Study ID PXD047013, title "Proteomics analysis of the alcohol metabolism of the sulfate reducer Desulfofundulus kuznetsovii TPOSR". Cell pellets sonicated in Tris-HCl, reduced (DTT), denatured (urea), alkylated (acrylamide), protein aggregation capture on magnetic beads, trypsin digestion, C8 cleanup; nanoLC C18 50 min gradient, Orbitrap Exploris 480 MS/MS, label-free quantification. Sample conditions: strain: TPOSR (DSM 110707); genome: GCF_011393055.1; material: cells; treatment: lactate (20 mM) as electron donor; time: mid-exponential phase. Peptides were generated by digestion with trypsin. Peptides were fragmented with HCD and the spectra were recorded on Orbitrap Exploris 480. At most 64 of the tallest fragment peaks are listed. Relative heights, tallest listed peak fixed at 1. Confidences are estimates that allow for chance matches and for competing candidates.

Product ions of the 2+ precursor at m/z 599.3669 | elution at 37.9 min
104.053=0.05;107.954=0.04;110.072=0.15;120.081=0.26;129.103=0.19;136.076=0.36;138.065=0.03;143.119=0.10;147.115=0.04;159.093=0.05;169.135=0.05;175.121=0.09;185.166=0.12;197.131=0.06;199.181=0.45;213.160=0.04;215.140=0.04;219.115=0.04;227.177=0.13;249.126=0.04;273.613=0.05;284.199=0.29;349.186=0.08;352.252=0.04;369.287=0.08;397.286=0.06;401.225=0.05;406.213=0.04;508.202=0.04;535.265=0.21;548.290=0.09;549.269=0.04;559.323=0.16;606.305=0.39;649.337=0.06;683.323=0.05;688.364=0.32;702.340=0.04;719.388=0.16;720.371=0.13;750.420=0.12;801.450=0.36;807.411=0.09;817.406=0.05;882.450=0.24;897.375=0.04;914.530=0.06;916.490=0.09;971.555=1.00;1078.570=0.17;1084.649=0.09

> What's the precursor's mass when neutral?
The neutral mass is 1196.719 Da, from (m/z − 1.00728) × 2.

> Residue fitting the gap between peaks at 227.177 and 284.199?
The spacing comes out at 57.022. That corresponds to glycine (G), residue mass 57.021.

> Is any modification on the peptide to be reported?
None to report.

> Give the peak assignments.
y1 175.121, a2 199.181, b2 227.177, b3 284.199, a4 369.287, b4 397.286, y7²⁺ 401.225, y5 559.323, y6 688.364, y7 801.450, y8 914.530, y9 971.555, y10 1084.649

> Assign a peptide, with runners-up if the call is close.
IIGLLEAAELR
Confidence: near certain
Probably mixed in: LVSGYEAPVYIAWSSR (3+, m/z 599.98): b2 213.160, y3 349.186, y4 535.265, y5 606.305, y6 719.388, y7 882.450, y9 1078.570